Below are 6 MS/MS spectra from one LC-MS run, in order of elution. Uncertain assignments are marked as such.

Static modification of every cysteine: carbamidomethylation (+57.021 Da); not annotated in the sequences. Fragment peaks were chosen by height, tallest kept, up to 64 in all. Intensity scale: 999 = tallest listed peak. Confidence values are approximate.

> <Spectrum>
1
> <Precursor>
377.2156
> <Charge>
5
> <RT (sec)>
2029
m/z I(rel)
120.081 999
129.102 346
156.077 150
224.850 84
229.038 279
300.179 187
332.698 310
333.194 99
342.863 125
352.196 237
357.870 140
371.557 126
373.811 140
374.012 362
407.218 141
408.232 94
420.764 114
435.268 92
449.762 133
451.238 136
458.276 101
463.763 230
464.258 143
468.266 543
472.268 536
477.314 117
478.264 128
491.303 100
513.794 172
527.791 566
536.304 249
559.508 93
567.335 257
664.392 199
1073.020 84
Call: no reliable match
Precursor neutral mass: 1881.042 Da

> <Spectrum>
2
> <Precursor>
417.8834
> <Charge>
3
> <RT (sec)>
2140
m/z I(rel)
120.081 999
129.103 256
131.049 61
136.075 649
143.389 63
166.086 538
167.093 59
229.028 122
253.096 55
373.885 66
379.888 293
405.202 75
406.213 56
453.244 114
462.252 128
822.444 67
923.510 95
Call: KAKHDELTYF 85%
Calculated monoisotopic mass: 1250.6295 Da | Error: -0.9 ppm | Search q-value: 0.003 | Taxon: Homo sapiens | Precursor neutral mass: 1250.628 Da | Residues whose order the peaks leave open: K1-L7
Marked peaks: y1 +F (166.086), b7 (822.444), b8 +T (923.510), b8^2+ (462.252), b8-18^2+ (453.244), Imm-F (120.081), Imm-Y (136.075)

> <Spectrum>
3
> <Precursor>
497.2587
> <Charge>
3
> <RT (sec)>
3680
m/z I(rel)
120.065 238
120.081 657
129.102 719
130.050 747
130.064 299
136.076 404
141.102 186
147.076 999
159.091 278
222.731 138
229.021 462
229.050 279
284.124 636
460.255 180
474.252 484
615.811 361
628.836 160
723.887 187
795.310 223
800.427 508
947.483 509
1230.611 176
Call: KDRGLTEFPADLQ 90%
Calculated monoisotopic mass: 1488.7573 Da | Error: -2.0 ppm | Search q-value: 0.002 | Taxon: Homo sapiens | Precursor neutral mass: 1488.754 Da | Residues whose order the peaks leave open: K1-E7, P9-D11
Marked peaks: y1 +Q (147.076), b7 (800.427), b8^2+ +F (474.252), b11 +PAD (1230.611), b11^2+ (615.811), y1-17 (130.050), int. PAD (284.124), Imm-F (120.081)

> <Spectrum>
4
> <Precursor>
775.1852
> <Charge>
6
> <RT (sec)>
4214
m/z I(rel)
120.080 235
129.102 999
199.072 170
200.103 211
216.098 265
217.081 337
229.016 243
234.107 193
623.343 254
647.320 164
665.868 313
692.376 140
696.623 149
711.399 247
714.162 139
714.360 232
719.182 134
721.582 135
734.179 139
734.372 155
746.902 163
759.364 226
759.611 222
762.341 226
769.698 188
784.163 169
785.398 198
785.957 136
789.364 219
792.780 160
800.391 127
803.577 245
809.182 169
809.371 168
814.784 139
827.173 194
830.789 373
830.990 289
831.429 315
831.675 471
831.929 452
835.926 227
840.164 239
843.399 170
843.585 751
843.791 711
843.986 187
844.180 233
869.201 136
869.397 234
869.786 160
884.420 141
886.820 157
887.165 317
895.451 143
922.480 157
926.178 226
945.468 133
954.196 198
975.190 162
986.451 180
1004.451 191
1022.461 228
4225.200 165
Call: not identified
Precursor neutral mass: 4645.068 Da

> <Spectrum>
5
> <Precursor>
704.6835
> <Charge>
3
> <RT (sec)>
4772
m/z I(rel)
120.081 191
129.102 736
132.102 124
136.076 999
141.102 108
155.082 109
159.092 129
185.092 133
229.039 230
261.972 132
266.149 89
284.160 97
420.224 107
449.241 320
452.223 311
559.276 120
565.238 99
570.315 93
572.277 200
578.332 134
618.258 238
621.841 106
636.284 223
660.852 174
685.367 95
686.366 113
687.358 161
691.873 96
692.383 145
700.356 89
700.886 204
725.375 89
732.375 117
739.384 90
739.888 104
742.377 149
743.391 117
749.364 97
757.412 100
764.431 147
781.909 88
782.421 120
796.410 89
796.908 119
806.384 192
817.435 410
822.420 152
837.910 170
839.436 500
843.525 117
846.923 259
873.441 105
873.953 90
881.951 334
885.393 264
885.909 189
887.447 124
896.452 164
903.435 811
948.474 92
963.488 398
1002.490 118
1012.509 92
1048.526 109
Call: unassigned
Precursor neutral mass: 2111.029 Da
Several fragments fit a peptide of similar m/z: KCDVDIRKDLYANTVLSGGTTM[+15.9949]YPGIADRM[+15.9949]Q, 5+, precursor 704.94. Ions: y4 (565.238), b5 (618.258), y6 (749.364), y7 (806.384), y8 (903.435)

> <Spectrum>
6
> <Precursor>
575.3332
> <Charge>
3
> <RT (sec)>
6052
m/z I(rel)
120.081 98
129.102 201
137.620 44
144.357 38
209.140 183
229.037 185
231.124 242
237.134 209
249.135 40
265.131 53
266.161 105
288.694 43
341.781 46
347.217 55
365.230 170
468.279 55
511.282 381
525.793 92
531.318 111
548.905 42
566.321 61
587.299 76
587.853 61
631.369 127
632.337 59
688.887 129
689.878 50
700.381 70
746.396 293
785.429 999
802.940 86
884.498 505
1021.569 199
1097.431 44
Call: no peptide assigned
Precursor neutral mass: 1722.978 Da

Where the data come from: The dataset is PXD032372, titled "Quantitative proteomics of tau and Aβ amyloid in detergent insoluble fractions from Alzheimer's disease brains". Origin (species): Homo sapiens. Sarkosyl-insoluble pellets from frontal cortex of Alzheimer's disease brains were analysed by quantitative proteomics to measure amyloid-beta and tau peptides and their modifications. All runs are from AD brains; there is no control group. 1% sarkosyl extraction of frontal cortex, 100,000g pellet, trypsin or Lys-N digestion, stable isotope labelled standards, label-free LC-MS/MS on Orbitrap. The sample: material: frontal cortex; clinical group: Alzheimer's disease. Proteins were cut into peptides with Lys-N. Acquisition details: instrument Orbitrap Eclipse, fragmentation HCD.